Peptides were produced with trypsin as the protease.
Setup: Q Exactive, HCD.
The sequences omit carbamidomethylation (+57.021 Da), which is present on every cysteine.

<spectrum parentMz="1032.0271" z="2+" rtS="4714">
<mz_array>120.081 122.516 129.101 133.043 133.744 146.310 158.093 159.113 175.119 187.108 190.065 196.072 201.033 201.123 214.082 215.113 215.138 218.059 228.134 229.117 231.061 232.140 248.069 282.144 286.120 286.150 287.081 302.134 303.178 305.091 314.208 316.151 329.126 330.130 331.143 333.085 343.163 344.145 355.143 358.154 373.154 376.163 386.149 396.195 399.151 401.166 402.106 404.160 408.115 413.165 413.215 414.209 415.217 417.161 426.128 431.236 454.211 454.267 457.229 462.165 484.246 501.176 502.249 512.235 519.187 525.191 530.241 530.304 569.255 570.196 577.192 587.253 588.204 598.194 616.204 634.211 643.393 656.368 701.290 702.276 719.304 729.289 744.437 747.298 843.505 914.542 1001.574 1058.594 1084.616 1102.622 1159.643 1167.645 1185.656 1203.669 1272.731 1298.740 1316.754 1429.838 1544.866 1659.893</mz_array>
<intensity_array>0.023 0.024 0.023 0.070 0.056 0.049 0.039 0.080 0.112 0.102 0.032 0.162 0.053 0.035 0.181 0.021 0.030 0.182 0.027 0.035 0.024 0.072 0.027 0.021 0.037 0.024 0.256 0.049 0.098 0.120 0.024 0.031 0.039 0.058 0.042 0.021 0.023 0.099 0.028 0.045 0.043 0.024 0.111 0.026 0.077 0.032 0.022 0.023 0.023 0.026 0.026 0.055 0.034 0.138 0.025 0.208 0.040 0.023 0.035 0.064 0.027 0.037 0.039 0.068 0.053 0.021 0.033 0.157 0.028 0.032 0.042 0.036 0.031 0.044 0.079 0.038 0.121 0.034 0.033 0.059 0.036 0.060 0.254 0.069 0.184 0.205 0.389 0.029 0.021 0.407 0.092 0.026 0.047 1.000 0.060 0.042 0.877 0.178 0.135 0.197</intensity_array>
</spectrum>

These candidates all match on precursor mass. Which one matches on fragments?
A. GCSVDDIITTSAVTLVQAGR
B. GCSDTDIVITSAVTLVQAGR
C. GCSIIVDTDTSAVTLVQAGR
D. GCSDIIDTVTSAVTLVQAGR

A: GCSVDDIITTSAVTLVQAGR.

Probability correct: 99%
Ion assignments: imm C(cam) 133.04; y1-NH3 158.09; SV-CO internal 159.11; y1 175.12; SV internal 187.11; a2 190.07; VT internal 201.12; y2-NH3 215.11; IT internal 215.14; b2 218.06; VQ internal 228.13; DI internal 229.12; DD internal 231.06; y2 232.14; CS internal 248.07; y3-NH3 286.15; b3-H2O 287.08; SVD internal 302.13; y3 303.18; b3 305.09; VTL internal 314.21; VDD internal 330.13; DDI internal 344.15; a4 376.16; b4-H2O 386.15; b4 404.16; y4-NH3 414.21; SVDD internal 417.16; y4 431.24; DDII internal 457.23; CSVD internal 462.17; b5-H2O 501.18; b5 519.19; y5 530.30; b6-H2O 616.20; b6 634.21; y6 643.39; a7 719.30; b7-H2O 729.29; y7 744.44; b7 747.30; y8 843.51; y9 914.54; y10 1001.57; y11-H2O 1084.62; y11 1102.62; y12-H2O 1185.66; y12 1203.67; y13-H2O 1298.74; y13 1316.75; y14 1429.84; y15 1544.87; y16 1659.89